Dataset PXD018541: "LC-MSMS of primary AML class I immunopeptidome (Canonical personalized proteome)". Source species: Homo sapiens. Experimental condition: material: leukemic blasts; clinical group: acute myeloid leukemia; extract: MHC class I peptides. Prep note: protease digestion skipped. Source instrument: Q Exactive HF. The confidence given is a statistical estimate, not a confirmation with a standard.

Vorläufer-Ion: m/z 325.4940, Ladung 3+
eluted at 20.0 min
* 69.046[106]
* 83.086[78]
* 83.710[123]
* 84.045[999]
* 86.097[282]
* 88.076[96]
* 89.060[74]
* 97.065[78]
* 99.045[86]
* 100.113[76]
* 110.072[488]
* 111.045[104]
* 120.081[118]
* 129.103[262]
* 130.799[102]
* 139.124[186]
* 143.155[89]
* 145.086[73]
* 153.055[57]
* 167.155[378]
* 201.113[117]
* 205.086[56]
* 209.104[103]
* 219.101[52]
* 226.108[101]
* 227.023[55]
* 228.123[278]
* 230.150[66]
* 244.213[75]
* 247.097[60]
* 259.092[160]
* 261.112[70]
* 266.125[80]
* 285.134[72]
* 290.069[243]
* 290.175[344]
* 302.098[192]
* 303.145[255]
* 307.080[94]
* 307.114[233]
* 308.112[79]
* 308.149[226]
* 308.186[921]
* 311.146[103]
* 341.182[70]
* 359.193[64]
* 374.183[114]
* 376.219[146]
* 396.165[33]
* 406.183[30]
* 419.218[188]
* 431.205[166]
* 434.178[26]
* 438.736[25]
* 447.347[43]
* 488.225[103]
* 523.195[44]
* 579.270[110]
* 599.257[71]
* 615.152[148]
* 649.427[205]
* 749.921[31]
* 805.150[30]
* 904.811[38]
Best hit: KTEQGGAHF
Confidence: 0.99
Alternatives: nothing close
Chemical formula: C42H63N13O14; Share of listed intensity explained: 27%; Bond coverage: 6 of 8; Source protein: X-ray repair cross-complementing protein 5 (XRCC5, P13010); Residues: 568-576; Protein's organism: Homo sapiens; Order taken from the database: K1-T2, H8-F9
Assigned peaks: 84.05 is immonium E-H2O; 110.07 is immonium H; 120.08 is immonium F; 230.15 is b2; 285.13 is y2-H2O; 303.15 is y2; 341.18 is b3-H2O; 359.19 is b3; 374.18 is y3; 431.21 is y4; 488.23 is y5; 599.26 is y6-NH3